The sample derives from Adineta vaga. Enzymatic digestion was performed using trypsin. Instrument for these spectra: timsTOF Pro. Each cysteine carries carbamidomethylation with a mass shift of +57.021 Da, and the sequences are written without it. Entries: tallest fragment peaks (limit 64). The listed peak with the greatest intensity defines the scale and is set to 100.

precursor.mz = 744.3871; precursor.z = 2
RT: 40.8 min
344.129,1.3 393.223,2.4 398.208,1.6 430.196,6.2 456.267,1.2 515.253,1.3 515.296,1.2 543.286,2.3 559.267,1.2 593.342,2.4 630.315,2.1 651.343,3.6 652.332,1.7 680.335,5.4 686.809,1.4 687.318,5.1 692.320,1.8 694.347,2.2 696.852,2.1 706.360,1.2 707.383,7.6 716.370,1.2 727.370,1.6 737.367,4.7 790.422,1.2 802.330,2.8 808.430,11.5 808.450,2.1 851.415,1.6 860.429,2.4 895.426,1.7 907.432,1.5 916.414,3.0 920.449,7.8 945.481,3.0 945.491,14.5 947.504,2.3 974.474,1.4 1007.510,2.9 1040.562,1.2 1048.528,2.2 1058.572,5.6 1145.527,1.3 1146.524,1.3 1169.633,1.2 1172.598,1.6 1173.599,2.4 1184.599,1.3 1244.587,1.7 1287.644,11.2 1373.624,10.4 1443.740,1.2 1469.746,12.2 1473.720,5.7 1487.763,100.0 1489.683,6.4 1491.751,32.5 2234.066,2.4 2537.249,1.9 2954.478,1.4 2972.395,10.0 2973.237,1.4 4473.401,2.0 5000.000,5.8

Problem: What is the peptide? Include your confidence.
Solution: SINDLHTNSIAFR
ID confidence: confident

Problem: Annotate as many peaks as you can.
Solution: 393.223: y3 +AFR | 593.342: y5 +SI | 707.383: y6 +N | 808.430: y7 +T | 945.491: y8 +H | 1058.572: y9 +L | 1173.599: y10 +D | 1287.644: y11 +N | 430.196: b4 | 680.335: b6 +LH | 895.426: b8 +TN | 790.422: y7-H2O | 1040.562: y9-H2O | 1487.763: precursor